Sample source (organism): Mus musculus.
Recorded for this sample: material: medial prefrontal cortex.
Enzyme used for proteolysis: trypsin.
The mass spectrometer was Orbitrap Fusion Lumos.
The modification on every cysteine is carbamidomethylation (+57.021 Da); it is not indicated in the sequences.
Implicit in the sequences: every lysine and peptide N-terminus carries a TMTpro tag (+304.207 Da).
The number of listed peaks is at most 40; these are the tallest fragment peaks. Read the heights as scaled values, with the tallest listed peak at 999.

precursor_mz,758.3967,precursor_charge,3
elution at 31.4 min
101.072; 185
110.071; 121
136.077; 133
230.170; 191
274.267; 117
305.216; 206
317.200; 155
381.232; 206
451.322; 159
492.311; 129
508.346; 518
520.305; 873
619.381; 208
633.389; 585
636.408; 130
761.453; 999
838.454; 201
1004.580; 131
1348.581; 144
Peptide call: SGALQIESSEESDQGK, probability 0.90
Chemical formula: C82[13C]14H159N21[15N]4O37; Monoisotopic mass: 2272.1680 Da; Share of listed intensity explained: 78%; Backbone bonds with an ion: 7 of 15; Protein match: Receptor-type tyrosine-protein phosphatase F (Ptprf, A2A8L5); Residues: 189-204; Organism: Mus musculus; Order not shown by the fragments: S1-A3, I6-E11, S12-D13
Peak labels: Q immonium (101.072); intact tag (305.216); y1 (451.322); a3 (492.311); y2 (508.346); b3 (520.305); y3-NH3 (619.381); b4 (633.389); y3 (636.408); b5 (761.453); y5 (838.454)